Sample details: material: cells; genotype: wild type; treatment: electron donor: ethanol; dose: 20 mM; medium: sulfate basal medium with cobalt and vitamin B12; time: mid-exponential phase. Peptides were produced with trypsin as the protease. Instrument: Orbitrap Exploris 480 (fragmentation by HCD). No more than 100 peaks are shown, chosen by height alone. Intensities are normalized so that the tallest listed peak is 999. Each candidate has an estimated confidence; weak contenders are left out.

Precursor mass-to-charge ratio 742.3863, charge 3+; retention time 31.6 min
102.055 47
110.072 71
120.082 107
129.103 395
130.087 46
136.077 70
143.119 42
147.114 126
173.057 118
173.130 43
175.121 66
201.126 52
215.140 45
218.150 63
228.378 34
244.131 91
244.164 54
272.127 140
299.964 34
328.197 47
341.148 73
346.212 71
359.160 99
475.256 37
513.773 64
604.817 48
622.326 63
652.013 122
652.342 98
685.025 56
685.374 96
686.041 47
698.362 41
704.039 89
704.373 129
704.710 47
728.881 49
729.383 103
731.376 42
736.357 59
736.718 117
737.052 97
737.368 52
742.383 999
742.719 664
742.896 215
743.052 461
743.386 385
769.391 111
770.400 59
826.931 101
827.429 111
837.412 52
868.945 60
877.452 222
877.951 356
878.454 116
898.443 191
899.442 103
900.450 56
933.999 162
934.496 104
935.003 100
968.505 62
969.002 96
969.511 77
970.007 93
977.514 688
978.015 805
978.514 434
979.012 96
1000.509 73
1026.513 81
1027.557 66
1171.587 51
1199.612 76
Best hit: DGVSLTGRVDQAKEFFEQAK
P(correct): 0.99
Competing matches: -
Calculated mass: 2224.1124 Da
Bond coverage: 15 of 19
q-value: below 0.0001
Precursor neutral mass: 2224.137 Da
Order not shown by the fragments: G7-D10, Q11-A12
Fragment matches: [(742.383, "p 3+"), (978.015, "y17 2+ 13C"), (977.514, "y17 2+"), (742.719, "p 3+ 13C"), (743.052, "p 3+ 13C2"), (978.514, "y17 2+ 13C2"), (129.103, "y1-H2O"), (743.386, "p 3+ 13C3"), (877.951, "y15 2+ 13C"), (877.452, "y15 2+"), (898.443, "y7"), (933.999, "y16 2+"), (272.127, "b3"), (704.373, "y19 3+ 13C"), (147.114, "y1"), (652.013, "y17 3+"), (173.057, "b2"), (878.454, "y15 2+ 13C2"), (827.429, "y14 2+ 13C"), (769.391, "y6"), (120.082, "imm. F"), (934.496, "y16 2+ 13C"), (899.442, "y7 13C"), (826.931, "y14 2+"), (935.003, "y16 2+ 13C2"), (359.160, "b4"), (652.342, "y17 3+ 13C"), (979.012, "y17 2+ 13C3"), (969.002, "y17-NH3 2+"), (970.007, "y17-NH3 2+ 13C2"), (244.131, "a3"), (704.039, "y19 3+"), (969.511, "y17-NH3 2+ 13C"), (1199.612, "b12"), (341.148, "b4-H2O"), (1000.509, "b10"), (346.212, "y3"), (513.773, "y8 2+"), (218.150, "y2"), (622.326, "y5"), (968.505, "y17-H2O 2+"), (868.945, "y15-NH3 2+"), (770.400, "y6 13C"), (900.450, "y7 13C2"), (201.126, "y2-NH3"), (728.881, "b14 2+"), (704.710, "y19 3+ 13C2"), (102.055, "imm. E"), (130.087, "y1-NH3"), (215.140, "int LT"), (475.256, "y4")]